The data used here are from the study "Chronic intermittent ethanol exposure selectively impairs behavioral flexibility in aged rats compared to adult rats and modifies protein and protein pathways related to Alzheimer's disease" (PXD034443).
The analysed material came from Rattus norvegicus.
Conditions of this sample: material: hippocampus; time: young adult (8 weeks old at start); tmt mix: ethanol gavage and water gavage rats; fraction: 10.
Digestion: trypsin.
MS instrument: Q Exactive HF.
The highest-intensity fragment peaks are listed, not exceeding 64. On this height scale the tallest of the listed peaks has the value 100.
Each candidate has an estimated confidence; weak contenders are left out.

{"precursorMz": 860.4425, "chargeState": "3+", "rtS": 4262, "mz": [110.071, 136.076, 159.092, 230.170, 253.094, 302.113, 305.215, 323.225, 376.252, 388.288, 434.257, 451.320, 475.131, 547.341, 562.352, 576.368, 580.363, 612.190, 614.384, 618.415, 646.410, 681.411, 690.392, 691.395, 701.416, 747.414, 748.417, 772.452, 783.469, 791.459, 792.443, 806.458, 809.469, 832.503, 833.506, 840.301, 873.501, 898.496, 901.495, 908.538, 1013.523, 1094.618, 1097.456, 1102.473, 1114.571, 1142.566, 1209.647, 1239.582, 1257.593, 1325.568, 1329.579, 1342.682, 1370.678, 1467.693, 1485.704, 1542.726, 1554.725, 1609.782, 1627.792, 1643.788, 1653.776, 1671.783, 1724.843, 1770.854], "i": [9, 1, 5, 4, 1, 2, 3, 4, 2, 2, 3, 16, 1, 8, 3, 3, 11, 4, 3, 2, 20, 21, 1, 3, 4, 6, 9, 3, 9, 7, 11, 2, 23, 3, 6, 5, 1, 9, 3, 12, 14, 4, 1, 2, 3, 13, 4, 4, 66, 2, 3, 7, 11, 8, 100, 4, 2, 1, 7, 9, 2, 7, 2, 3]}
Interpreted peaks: y1 = 451.320, y2 = 580.363, y3 = 681.411, y4 = 809.469, y5 = 908.538, y6 = 1094.618, y7 = 1209.647, b1 = 434.257, b2 = 547.341, b3 = 646.410, b4 = 783.469, b5 = 898.496, b6 = 1013.523, b7 = 1142.566, b8 = 1257.593, b9 = 1370.678, b10 = 1485.704, b11 = 1671.783, b12 = 1770.854, y2-18 = 562.352, y4-18 = 791.459, y4-17 = 792.443, b8-18 = 1239.582, b10-18 = 1467.693, b11-18 = 1653.776, a3 = 618.415, a7 = 1114.571, a9 = 1342.682, a11 = 1643.788, internal-HD = 253.094, internal-DW = 302.113, internal-DDED = 475.131, imm H = 110.071, imm W = 159.092, cleaved tag = 305.215
Rank 1: (+304.21)-ELVHDDEDIDWVQTEK(+304.21) - 0.99
PTMs: a TMTpro tag on the N-terminus and a TMTpro tag on K16; Elemental formula: C101[13C]14H177N23[15N]4O39; Calculated mass: 2578.3048 Da; Protein: Protein kinase C zeta type (Prkcz, P09217); Protein positions: 286-301; Observed mass: 2578.306 Da; Stretches of unproven order: none